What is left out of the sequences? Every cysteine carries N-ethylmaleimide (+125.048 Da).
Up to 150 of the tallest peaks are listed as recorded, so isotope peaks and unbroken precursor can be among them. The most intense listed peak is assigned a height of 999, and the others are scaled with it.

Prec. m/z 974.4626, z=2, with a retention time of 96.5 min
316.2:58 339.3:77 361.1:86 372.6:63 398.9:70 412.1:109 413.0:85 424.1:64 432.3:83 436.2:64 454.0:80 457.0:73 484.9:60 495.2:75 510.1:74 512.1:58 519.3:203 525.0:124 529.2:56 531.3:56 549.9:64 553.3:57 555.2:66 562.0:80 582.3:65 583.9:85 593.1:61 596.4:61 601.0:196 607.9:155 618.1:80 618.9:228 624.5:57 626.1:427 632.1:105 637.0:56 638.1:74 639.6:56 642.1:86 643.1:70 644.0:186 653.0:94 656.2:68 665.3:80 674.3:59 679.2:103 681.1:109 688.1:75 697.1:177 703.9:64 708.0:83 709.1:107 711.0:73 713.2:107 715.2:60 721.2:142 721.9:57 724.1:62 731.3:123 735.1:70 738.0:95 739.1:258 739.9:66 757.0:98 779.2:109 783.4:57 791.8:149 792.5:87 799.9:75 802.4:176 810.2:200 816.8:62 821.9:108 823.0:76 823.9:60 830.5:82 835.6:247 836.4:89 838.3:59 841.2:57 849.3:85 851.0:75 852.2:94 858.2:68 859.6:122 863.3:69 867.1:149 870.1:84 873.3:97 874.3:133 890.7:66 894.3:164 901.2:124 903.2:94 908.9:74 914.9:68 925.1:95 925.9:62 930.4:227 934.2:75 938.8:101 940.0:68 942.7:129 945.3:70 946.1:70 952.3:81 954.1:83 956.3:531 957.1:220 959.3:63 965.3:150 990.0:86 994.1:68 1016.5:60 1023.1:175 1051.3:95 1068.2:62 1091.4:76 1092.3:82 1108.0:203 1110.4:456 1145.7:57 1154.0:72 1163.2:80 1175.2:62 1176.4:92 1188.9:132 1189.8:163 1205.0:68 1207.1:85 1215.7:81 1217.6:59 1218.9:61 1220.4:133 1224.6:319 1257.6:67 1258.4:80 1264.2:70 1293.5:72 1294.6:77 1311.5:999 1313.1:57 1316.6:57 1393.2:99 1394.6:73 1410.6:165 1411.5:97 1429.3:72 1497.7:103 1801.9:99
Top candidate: FTDSSVSNSEDFLSALTK
Match confidence: 0.99
Modified residues: none | Formula: C84H130N20O33 | Monoisotopic mass: 1946.9109 Da | Error: -0.1 ppm | Share of listed intensity explained: 22% | Neutral mass: 1946.911 Da | Stretches of unproven order: F1-S4, S9-E10, L16-K18
Fragment matches: y3 at 361.1 | y4 at 432.3 | y5 at 519.3 | y6 at 632.1 | y7 at 779.2 | y8 at 894.3 | y10 at 1110.4 | y11 at 1224.6 | y12 at 1311.5 | y13 at 1410.6 | y14 at 1497.7 | b7 at 724.1 | b8 at 838.3 | b12 at 1316.6 | y12-18 at 1293.5 | y12-17 at 1294.6 | a5 at 510.1 | a8 at 810.2 | precursor-18^2+ at 965.3

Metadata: The peptides come from proteins digested with trypsin. Data were collected with CID fragmentation on Orbitrap Fusion Lumos. Fragments were measured at unit resolution, so match them within 0.5 m/z.